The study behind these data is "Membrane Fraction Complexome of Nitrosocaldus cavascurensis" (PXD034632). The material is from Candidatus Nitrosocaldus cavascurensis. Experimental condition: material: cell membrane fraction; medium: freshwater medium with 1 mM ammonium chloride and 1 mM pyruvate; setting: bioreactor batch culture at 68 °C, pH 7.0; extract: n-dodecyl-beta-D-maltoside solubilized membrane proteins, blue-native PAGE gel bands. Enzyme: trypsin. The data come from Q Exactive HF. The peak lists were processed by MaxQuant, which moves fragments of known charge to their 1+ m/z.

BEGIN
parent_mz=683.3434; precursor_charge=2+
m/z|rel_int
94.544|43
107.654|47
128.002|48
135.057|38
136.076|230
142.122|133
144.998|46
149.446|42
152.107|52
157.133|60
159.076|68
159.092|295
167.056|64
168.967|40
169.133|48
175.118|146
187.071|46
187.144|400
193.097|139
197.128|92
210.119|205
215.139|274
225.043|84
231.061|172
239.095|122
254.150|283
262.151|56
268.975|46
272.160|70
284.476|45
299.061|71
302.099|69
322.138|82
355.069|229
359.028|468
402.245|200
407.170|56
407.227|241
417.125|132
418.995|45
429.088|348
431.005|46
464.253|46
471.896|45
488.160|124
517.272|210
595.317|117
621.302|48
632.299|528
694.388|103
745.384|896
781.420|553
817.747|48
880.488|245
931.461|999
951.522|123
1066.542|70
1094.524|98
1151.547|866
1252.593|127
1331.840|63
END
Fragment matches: {"175.118": "y1 +R", "402.245": "y3 +QV", "517.272": "y4 +D", "632.299": "y5 +D", "745.384": "y6 +L", "931.461": "y7 +W", "1094.524": "y8 +Y", "1151.547": "y9 +G", "1252.593": "y10 +T", "215.139": "b2 +LT", "272.160": "b3 +G", "621.302": "b5 +YW", "197.128": "b2-H2O", "254.150": "b3-H2O", "187.144": "a2", "159.076": "int TG", "231.061": "int DD", "322.138": "int TGY", "407.170": "int GYW", "136.076": "imm(Y)", "159.092": "imm(W)"}
Possible identities:
  LTGYWLDDQVR (confidence 99%)
Modifications: none
Formula: C62H92N16O19
Share of listed intensity explained: 57%
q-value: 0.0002
From protein: Putative Copper resistance D domain protein (NCAV_1576, A0A2K5ASY5)
Organism: Candidatus Nitrosocaldus
Observed mass: 1364.672 Da